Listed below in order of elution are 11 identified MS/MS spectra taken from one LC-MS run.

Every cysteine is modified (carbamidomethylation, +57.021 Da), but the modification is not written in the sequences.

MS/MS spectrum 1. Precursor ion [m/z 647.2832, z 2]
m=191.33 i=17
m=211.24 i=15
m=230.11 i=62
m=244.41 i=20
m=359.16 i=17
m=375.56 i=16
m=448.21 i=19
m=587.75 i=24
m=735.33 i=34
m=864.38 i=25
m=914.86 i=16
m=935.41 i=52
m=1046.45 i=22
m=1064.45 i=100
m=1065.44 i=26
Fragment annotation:
  448.21 y4
  735.33 y7
  935.41 y9
  1064.45 y10
  230.11 b2
  359.16 b3
  587.75 y11-H2O^2
Suggested sequence: TQEAEATDSERG
Conf.: good, 90%
Not ruled out: none in contention

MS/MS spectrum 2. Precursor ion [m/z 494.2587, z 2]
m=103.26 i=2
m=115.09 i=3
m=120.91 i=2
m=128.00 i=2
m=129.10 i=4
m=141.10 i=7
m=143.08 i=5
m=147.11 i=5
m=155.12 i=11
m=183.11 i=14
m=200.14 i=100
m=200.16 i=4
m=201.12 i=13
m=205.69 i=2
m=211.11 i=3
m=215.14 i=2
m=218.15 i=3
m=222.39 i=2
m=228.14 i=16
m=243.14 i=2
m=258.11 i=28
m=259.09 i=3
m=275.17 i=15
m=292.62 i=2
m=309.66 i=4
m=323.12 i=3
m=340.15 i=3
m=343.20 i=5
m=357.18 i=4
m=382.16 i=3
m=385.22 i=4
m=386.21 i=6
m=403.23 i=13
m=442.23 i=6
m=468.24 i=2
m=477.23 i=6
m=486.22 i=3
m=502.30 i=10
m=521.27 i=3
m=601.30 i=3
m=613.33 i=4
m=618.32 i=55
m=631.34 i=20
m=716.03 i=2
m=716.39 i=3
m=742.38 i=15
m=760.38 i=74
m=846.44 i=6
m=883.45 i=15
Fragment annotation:
  147.11 y1
  218.15 y2
  275.17 y3
  403.23 y4
  502.30 y5
  631.34 y6
  760.38 y7
  228.14 b2
  357.18 b3
  486.22 b4
  129.10 y1-H2O
  201.12 y2-NH3
  385.22 y4-H2O
  386.21 y4-NH3
  613.33 y6-H2O
  742.38 y7-H2O
  211.11 b2-NH3
  340.15 b3-NH3
  200.14 a2
  215.14 int IE-CO
  243.14 int IE
Suggested sequence: NIEEVQGAK
Conf.: firm, 99%
Not ruled out: none in contention

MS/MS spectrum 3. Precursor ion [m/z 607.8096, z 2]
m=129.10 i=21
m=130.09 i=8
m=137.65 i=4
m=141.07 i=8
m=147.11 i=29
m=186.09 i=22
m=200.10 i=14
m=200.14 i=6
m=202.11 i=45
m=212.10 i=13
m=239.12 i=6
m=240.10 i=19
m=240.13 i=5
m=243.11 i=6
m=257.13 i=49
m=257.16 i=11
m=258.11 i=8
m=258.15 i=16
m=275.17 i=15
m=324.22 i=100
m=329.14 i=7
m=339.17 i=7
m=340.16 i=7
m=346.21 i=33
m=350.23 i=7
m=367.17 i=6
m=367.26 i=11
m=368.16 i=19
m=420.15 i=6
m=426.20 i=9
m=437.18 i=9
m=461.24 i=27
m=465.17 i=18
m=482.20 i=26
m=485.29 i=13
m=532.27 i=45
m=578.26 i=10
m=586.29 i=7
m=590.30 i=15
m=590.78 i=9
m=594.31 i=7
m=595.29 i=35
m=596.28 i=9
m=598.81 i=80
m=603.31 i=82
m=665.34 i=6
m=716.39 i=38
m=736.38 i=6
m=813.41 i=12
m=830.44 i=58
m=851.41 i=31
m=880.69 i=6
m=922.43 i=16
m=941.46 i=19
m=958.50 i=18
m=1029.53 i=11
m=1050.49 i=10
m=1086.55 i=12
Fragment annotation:
  147.11 y1
  275.17 y2
  346.21 y3
  461.24 y4
  532.27 y5
  603.31 y6
  716.39 y7
  830.44 y8
  958.50 y9
  1029.53 y10
  1086.55 y11
  186.09 b2
  257.13 b3
  129.10 y1-H2O
  130.09 y1-NH3
  258.15 y2-NH3
  586.29 y6-NH3
  813.41 y8-NH3
  941.46 y9-NH3
  239.12 b3-H2O
  240.10 b3-NH3
  367.17 b4-H2O
  368.16 b4-NH3
  482.20 b5-NH3
  595.29 b6-NH3
  665.34 b7-H2O
  736.38 b8-H2O
  851.41 b9-H2O
  922.43 b10-H2O
  1050.49 b11-H2O
  598.81 prec-H2O^2
  200.10 int AQ
  243.11 int QN
  258.11 int AAD
  329.14 int AADA
Suggested sequence: QGAQNLAADAQK
Conf.: firm, 99%
Not ruled out: none in contention

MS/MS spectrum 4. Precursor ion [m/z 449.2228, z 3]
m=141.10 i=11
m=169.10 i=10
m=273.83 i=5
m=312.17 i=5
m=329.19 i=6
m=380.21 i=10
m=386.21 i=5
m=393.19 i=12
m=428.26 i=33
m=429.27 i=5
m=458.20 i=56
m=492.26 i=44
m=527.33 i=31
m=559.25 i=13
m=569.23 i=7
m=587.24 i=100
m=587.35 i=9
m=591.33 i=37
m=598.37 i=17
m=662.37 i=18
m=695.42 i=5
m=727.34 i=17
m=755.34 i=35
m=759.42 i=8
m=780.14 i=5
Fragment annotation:
  393.19 y3
  492.26 y4
  591.33 y5
  662.37 y6
  759.42 y7
  380.21 y7^2
  458.20 b4
  587.24 b5
  755.34 b7
  428.26 y4-CH4SO
  527.33 y5-CH4SO
  598.37 y6-CH4SO
  695.42 y7-CH4SO
  569.23 b5-H2O
  559.25 a5
  727.34 a7
  141.10 int PA-CO
  169.10 int PA
Suggested sequence: RADDEPAVVM(ox)AR
Conf.: firm, 99%
Not ruled out: none in contention

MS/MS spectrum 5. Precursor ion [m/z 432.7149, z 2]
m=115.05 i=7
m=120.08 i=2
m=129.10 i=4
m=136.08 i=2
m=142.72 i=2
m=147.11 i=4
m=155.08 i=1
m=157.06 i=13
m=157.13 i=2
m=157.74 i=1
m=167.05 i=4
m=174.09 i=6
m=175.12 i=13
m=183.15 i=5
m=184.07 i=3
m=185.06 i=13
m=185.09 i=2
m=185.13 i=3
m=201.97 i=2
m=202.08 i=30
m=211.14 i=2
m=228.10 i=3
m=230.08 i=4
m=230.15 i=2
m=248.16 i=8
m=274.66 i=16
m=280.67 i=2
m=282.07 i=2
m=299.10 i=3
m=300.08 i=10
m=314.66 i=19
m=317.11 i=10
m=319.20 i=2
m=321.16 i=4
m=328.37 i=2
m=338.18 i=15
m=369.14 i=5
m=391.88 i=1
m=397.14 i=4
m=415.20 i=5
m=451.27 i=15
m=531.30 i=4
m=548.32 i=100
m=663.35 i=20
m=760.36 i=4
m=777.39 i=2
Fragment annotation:
  175.12 y1
  338.18 y2
  451.27 y3
  548.32 y4
  274.66 y4^2
  663.35 y5
  777.39 y6
  202.08 b2
  317.11 b3
  321.16 y2-NH3
  531.30 y4-NH3
  760.36 y6-NH3
  184.07 b2-H2O
  185.06 b2-NH3
  299.10 b3-H2O
  300.08 b3-NH3
  397.14 b4-NH3
  174.09 a2
  183.15 int PI-CO
  211.14 int PI
  230.08 int ND
  136.08 imm(Y)
Suggested sequence: SNDPIYR
Conf.: firm, 99%
Not ruled out: none in contention

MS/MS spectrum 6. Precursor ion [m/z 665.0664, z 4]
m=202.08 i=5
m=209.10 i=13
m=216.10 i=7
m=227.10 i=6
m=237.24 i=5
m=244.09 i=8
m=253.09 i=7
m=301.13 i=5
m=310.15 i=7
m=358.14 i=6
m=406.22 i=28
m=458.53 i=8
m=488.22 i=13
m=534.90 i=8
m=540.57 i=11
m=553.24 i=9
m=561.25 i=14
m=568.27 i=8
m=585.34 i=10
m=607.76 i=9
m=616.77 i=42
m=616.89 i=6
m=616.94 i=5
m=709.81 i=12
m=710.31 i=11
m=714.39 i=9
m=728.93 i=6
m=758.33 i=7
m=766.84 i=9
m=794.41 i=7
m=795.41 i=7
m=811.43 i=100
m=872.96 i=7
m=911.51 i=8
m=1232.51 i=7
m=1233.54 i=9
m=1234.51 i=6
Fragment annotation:
  585.34 y5
  714.39 y6
  811.43 y7
  406.22 y7^2
  209.10 b2
  310.15 b3
  488.22 b9^2
  1232.51 b11
  616.77 b11^2
  709.81 b12^2
  766.84 b13^2
  540.57 b14^3
  794.41 y7-NH3
  607.76 b11-H2O^2
  758.33 b13-NH3^2
  202.08 int NS
  216.10 int SQ
  227.10 int PE
  795.41 y7-NH3 isotope
Suggested sequence: HATPHSQTDEQWNSQVPEINNPK
Conf.: good, 90%
Not ruled out: none in contention

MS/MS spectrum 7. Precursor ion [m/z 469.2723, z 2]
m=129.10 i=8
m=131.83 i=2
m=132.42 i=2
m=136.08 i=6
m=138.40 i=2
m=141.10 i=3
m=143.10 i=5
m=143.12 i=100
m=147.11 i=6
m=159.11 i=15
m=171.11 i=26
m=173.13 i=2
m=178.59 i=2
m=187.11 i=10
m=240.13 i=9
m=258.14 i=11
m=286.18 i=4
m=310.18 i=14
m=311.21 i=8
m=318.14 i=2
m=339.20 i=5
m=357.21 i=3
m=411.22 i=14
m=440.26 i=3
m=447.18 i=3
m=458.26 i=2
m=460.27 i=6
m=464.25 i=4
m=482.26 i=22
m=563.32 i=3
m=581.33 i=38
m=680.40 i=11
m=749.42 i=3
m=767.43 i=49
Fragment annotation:
  147.11 y1
  310.18 y2
  411.22 y3
  482.26 y4
  581.33 y5
  680.40 y6
  767.43 y7
  171.11 b2
  258.14 b3
  357.21 b4
  129.10 y1-H2O
  464.25 y4-H2O
  563.32 y5-H2O
  749.42 y7-H2O
  240.13 b3-H2O
  339.20 b4-H2O
  143.12 a2
  460.27 prec-H2O^2
  159.11 int SV-CO
  187.11 int SV
  286.18 int SVV
  136.08 imm(Y)
Suggested sequence: GLSVVATYK
Conf.: firm, 99%
Not ruled out: none in contention

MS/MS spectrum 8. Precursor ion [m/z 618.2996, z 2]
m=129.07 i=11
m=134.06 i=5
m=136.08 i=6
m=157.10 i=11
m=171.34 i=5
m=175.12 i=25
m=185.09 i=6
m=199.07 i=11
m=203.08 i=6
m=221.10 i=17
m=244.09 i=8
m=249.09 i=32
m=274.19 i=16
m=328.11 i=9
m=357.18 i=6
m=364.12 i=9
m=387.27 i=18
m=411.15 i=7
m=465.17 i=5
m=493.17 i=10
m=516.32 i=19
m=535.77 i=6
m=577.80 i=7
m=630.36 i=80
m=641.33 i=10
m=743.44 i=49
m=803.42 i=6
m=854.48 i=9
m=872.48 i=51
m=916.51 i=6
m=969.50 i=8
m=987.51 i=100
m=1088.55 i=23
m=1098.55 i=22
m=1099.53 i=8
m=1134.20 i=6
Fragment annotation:
  175.12 y1
  274.19 y2
  387.27 y3
  516.32 y4
  630.36 y5
  743.44 y6
  872.48 y7
  987.51 y8
  1088.55 y9
  249.09 b2
  364.12 b3
  854.48 y7-H2O
  969.50 y8-H2O
  535.77 y9-H2O^2
  185.09 b2-CH4SO
  221.10 a2
  244.09 int NE
  357.18 int EIN
Suggested sequence: M(ox)TDEINEIVR
Conf.: firm, 99%
Not ruled out: none in contention

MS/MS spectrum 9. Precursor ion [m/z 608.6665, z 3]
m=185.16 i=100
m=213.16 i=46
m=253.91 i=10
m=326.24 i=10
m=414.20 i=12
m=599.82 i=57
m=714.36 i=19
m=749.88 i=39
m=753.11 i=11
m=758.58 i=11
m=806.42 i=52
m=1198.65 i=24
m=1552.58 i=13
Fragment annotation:
  1198.65 y11
  599.82 y11^2
  714.36 y13^2
  749.88 y14^2
  806.42 y15^2
  213.16 b2
  326.24 b3
  185.16 a2
  414.20 int LAND
Suggested sequence: VILANDPDADRLALAEK
Conf.: good, 90%
Not ruled out: none in contention

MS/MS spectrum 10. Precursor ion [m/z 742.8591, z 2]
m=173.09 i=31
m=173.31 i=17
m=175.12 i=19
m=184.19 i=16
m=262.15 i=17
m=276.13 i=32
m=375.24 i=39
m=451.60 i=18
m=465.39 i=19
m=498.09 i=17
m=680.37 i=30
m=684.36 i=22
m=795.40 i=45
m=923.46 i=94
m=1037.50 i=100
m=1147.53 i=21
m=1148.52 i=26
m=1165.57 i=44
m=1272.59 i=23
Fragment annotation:
  175.12 y1
  262.15 y2
  375.24 y3
  680.37 y6
  795.40 y7
  923.46 y9
  1037.50 y10
  1165.57 y11
  173.09 b2
  276.13 int FQ
Suggested sequence: TAFQNGADFSAISR
Conf.: firm, 99%
Not ruled out: none in contention

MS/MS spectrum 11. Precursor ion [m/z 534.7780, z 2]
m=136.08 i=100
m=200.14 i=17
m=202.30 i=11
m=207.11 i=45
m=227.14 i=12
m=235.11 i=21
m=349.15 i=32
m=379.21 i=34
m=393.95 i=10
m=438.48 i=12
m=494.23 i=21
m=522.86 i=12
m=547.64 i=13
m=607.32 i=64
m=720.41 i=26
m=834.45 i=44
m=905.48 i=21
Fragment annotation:
  379.21 y3
  494.23 y4
  607.32 y5
  720.41 y6
  834.45 y7
  905.48 y8
  235.11 b2
  349.15 b3
  207.11 a2
  136.08 imm(Y)
Suggested sequence: YANILDGFR
Conf.: firm, 99%
Not ruled out: none in contention

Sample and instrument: Organisms in this study: Ramazzottius varieornatus and Hypsibius exemplaris. Two tardigrade species with different desiccation tolerance were compared by proteomics of their isolated storage cells, aiming to identify protein differences that could explain the tolerance disparity. Storage cells were isolated from starved adult animals of each species. The sample: material: storage cells; treatment: starved 48 h. The protease here was trypsin. Instrument: Orbitrap Exploris 480 (fragmentation by HCD).